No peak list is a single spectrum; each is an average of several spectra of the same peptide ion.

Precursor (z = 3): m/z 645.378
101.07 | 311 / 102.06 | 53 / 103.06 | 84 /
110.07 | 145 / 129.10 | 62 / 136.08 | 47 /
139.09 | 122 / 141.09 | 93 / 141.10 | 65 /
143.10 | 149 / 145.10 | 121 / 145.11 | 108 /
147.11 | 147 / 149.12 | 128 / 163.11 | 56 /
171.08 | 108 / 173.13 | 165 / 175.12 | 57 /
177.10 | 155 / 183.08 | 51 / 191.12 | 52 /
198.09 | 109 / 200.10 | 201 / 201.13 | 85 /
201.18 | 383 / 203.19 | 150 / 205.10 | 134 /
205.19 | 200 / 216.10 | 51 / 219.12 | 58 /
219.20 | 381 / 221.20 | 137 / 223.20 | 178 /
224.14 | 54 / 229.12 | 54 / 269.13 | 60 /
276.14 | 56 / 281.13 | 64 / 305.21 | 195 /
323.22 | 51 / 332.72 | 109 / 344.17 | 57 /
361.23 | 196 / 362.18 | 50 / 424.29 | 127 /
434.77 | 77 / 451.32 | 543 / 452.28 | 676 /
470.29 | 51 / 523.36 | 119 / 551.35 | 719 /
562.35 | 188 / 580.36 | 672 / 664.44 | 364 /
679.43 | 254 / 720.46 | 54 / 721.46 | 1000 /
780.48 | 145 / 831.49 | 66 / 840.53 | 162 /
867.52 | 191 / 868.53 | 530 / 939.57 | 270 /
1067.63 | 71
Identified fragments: 101.07 [Imm-Q], 102.06 [Imm-E], 173.13 [internal-TV-CO], 177.10 [internal-GF-CO], 191.12 [internal-FA-CO], 198.09 [internal-QS-H2O], 200.10 [internal-AQ], 201.13 [internal-TV], 205.10 [internal-GF], 216.10 [internal-QS], 219.12 [internal-FA], 229.12 [internal-VE], 276.14 [internal-GFA], 305.21 [whole tag], 424.29 [a1], 451.32 [y1], 452.28 [b1], 523.36 [a2], 551.35 [b2], 562.35 [y2-H2O], 580.36 [y2], 664.44 [b3], 679.43 [y3], 721.46 [b4], 780.48 [y4], 840.53 [a5], 867.52 [y5], 868.53 [b5], 939.57 [b6], 1067.63 [b7]
Sequence: [iTRAQ8plex]-FVLGFAQSTVEK[iTRAQ8plex]
ID confidence: 99%
Mods: an iTRAQ 8-plex tag on the N-terminus and an iTRAQ 8-plex tag on K12
Cleavages seen: 11 of 11
Residues the ladder does not order: none

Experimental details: organism=Escherichia coli. Precursor fragmentation: HCD.